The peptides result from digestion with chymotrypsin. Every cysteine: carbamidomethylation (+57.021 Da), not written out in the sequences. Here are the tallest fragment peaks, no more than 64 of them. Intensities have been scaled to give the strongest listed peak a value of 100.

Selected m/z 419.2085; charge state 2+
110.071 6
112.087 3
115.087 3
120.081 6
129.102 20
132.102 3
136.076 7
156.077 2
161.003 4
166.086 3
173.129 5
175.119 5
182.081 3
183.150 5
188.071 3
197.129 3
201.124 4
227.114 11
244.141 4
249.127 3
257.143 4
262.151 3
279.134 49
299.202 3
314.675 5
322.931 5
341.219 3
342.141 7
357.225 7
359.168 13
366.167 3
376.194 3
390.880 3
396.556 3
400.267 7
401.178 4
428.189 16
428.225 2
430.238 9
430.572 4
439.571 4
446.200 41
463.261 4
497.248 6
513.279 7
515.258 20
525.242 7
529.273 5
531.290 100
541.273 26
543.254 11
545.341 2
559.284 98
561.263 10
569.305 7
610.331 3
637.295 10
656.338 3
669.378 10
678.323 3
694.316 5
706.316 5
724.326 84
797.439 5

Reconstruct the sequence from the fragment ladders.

Neutral mass 836.402 Da (precursor m/z 419.2085, 2+).

y series, read from the C-terminus, beginning at water plus a proton (19.018):
y1 182.081: +163.063 = Y
y2 279.134: +97.053 = P
y3 366.167: +87.033 = S
y5 637.295: +271.128 = a gap that fits D + R (order open)
y6 724.326: +87.031 = S
Going from the last y ion to the whole peptide (MH+): 113.08 = L/I

b ions: N-terminus first, starting mass one proton (1.007):
b2 201.124: +200.117 = a gap that fits L/I + S, or T + V (order open)
b3 357.225: +156.101 = R
b5 559.284: +202.059 = a gap that fits A + M, or D + S (order open)
b6 656.338: +97.054 = P
Final b -> MH+ less water: 163.06 = Y

Given the precursor mass, the b ion at 357.225 and the y ion at 366.167 break bonds that are 115.03 apart: D

This spectrum was matched to ISRDSPY, which has a computed mass of 836.403 Da. The mass differences alone cannot distinguish L from I.

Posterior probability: 99%
Fragment annotation:
imm R-NH3	112.087
imm Y	136.076
a2	173.129
y1	182.081
b2	201.124
internal SR	244.141
y2	279.134
b3	357.225
internal SRD	359.168
y3	366.167
internal SRDS	446.200
a5	531.290
b5-H2O	541.273
b5	559.284
y5	637.295
b6	656.338
y6-H2O	706.316
y6	724.326